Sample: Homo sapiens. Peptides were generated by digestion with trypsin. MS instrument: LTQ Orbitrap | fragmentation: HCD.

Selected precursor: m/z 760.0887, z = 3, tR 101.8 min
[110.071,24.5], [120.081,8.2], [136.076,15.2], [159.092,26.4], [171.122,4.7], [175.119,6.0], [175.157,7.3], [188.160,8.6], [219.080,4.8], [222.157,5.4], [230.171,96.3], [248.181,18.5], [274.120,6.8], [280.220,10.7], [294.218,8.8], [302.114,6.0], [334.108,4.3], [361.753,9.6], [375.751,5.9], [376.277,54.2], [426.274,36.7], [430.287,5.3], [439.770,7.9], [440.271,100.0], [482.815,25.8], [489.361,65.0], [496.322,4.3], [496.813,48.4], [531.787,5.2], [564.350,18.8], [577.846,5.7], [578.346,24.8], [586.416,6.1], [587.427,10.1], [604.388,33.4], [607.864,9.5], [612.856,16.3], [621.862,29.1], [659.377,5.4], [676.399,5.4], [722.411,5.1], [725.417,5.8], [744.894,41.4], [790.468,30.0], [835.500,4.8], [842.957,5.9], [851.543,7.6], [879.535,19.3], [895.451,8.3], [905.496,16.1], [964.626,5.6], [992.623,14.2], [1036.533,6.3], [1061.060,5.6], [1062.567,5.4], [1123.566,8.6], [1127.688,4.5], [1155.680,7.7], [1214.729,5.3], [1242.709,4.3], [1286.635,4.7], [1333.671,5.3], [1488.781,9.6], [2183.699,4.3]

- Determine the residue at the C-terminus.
  Lysine, symbol K.

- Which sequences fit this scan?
  (+229.16)-K(+229.16)YELYSMDWDLK(+229.16)
Confidence: 0.99

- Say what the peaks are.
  [(136.08, "imm Y"), (159.09, "imm W"), (219.08, "int SM"), (230.17, "whole tag"), (274.12, "int DW-CO"), (294.22, "b1++"), (302.11, "int DW"), (334.11, "int SMD"), (375.75, "b2++"), (376.28, "y1"), (440.27, "b3++"), (489.36, "y2"), (496.81, "b4++"), (578.35, "b5++"), (587.43, "b1"), (604.39, "y3"), (612.86, "b6-H2O++"), (621.86, "b6++"), (744.89, "b8++"), (790.47, "y4"), (851.54, "a3"), (879.54, "b3"), (895.45, "b10++"), (905.50, "y5"), (964.63, "a4"), (992.62, "b4"), (1036.53, "y6"), (1123.57, "y7"), (1127.69, "a5"), (1155.68, "b5"), (1214.73, "a6"), (1242.71, "b6"), (1286.64, "y8"), (1488.78, "b8")]

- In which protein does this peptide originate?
  Vacuolar protein sorting-associated protein 16 homolog (VPS16, Q9H269), residues 19 to 30.

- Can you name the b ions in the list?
  b1, b2, b3, b4, b5, b6, b8 and b10.

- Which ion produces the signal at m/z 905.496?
  Ion y5 is the peak at m/z 905.496: the last 5 residues (DWDLK), charge 1+.

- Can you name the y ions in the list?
  y1, y2, y3, y4, y5, y6, y7 and y8.